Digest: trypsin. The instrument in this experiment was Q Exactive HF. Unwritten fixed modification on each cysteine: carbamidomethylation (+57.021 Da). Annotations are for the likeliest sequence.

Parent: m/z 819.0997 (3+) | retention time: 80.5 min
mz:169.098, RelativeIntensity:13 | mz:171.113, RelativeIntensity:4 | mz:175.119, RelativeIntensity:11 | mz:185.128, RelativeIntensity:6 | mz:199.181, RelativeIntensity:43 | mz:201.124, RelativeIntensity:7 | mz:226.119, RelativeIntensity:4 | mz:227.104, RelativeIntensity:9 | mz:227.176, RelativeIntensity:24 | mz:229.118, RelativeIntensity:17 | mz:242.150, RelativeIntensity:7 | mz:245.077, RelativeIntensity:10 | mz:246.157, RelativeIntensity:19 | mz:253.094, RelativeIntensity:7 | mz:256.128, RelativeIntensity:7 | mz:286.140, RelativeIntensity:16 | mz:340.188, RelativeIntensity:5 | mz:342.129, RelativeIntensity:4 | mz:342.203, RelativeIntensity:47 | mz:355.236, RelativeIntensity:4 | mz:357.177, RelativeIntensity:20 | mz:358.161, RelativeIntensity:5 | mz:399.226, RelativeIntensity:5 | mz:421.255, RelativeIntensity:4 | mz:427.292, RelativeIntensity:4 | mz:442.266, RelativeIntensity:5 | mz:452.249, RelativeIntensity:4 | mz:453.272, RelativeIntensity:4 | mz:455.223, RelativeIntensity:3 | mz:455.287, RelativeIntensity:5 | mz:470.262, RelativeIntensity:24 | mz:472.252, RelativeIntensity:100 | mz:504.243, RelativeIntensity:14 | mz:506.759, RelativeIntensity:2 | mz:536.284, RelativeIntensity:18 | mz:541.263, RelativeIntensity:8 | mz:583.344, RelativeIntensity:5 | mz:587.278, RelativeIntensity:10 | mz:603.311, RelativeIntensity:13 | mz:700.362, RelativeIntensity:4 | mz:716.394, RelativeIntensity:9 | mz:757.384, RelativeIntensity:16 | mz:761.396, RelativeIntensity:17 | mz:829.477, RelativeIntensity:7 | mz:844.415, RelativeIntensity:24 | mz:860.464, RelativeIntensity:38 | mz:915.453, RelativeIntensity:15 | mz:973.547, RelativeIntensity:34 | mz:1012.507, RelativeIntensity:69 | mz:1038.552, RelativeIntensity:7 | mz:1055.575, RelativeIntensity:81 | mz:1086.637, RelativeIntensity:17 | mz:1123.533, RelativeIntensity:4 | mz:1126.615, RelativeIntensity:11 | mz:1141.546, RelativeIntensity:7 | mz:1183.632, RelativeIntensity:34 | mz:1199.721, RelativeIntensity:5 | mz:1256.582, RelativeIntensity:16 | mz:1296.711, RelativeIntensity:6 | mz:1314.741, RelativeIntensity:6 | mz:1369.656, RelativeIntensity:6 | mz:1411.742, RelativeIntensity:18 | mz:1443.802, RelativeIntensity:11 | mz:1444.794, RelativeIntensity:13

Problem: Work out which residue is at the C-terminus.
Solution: R, that is, arginine.

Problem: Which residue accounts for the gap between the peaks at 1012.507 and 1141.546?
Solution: The gap amounts to 129.039; the matching residue is glutamate (E) at residue mass 129.043.

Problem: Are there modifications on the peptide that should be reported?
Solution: Nope.

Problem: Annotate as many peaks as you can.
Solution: y1 (175.12); y2 (246.16); y4 (472.25); y5 (587.28); y6 (700.36); y7 (757.38); y8 (844.42); y9 (915.45); y10 (1012.51); y10^2 (506.76); y11 (1141.55); y12 (1256.58); y13 (1369.66); b2 (185.13); b4 (421.26); b5 (536.28); b7 (761.40); b8 (860.46); b9 (973.55); b10 (1086.64); b11 (1199.72); b12 (1314.74); y4-NH3 (455.22); y11-H2O (1123.53); y22-H2O^2 (1183.63); internal PA (169.10); internal GL (171.11); internal LD-CO (201.12); internal PQ (226.12); internal EP (227.10); internal LD (229.12); internal DE (245.08); internal HD (253.09); internal PAS (256.13); internal GLD (286.14); internal DEP (342.13); internal LDE (358.16); internal PASGLD (541.26)

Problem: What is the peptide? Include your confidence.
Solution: {"ALVHDPQVLLLDEPASGLDPEAR": "99%"}
Probably mixed in: LIDLGAPEIIVNNEK/2 at m/z 819.46, with b2 (227.18); b3 (342.20); b4 (455.29); y4 (504.24); b6 (583.34); y5 (603.31); y6 (716.39); y7 (829.48); y9 (1055.58); y10 (1126.62); y12 (1296.71); y13 (1411.74)